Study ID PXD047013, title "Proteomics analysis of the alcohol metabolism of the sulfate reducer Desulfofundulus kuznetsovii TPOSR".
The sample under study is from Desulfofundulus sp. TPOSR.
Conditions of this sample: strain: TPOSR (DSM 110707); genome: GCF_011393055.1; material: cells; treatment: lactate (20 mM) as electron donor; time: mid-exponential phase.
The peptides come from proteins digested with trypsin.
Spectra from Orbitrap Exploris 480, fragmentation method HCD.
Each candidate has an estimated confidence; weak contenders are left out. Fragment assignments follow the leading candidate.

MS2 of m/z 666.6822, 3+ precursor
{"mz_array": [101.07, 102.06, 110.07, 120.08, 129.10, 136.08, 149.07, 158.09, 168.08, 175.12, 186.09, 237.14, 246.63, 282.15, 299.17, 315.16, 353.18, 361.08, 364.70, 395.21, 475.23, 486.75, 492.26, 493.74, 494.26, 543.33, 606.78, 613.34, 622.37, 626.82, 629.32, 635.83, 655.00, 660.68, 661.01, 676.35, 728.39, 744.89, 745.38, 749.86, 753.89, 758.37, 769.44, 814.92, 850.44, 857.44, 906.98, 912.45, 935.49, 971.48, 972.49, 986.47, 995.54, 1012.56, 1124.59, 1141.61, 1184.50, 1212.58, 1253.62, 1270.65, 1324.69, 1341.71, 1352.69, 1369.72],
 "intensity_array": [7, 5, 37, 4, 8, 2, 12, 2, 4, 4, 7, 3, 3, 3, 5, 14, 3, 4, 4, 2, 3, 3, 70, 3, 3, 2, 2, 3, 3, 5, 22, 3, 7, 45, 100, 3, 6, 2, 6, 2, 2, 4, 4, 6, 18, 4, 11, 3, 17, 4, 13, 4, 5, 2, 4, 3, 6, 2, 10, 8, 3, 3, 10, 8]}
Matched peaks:
y1 +R: 175.12
y3 +YG: 395.21
y4 +P: 492.26
y4^2: 246.63
y5 +H: 629.32
y5^2: 315.16
y6 +V: 728.39
y6^2: 364.70
y7 +E: 857.44
y8 +E: 986.47
y8^2: 493.74
y10 +PE: 1212.58
y10^2: 606.78
y12^2 +RF: 758.37
y13^2 +I: 814.92
y14^2 +A: 850.44
y15^2 +L: 906.98
y16^2 +G: 935.49
b2 +QG: 186.09
b3 +L: 299.17
b9: 1012.56
b10 +E: 1141.61
b11 +E: 1270.65
b11^2: 635.83
b12 +V: 1369.72
b13^2 +H: 753.89
b16^2 +PYG: 912.45
y4-NH3: 475.23
y12-NH3^2: 749.86
b2-H2O: 168.08
b3-NH3: 282.15
b4-NH3: 353.18
b6-NH3: 622.37
b7-NH3: 769.44
b9-NH3: 995.54
b10-NH3: 1124.59
b11-NH3: 1253.62
b11-H2O^2: 626.82
b12-NH3: 1352.69
b12-H2O^2: 676.35
b13-H2O^2: 744.89
b13-NH3^2: 745.38
a1: 101.07
a2: 158.09
a12: 1341.71
prec-H2O^3: 660.68
prec-NH3^3: 661.01
int VH: 237.14
imm(E): 102.06
imm(H): 110.07
imm(F): 120.08
imm(Y): 136.08
Proposed peptide: QGLAIRFPEEEVHPYGR - 0.99
Modified residues: none
Chemical formula: C90H136N26O26
Calculated monoisotopic mass: 1997.0119 Da
Precursor mass error: +6.4 ppm
Bond coverage: 13 of 16
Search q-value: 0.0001
From protein: DNA gyrase subunit A (gyrA, A0A1M6D0Y0)
Neutral mass: 1997.025 Da
Stretches of unproven order: R6-F7, P8-E9, Y15-G16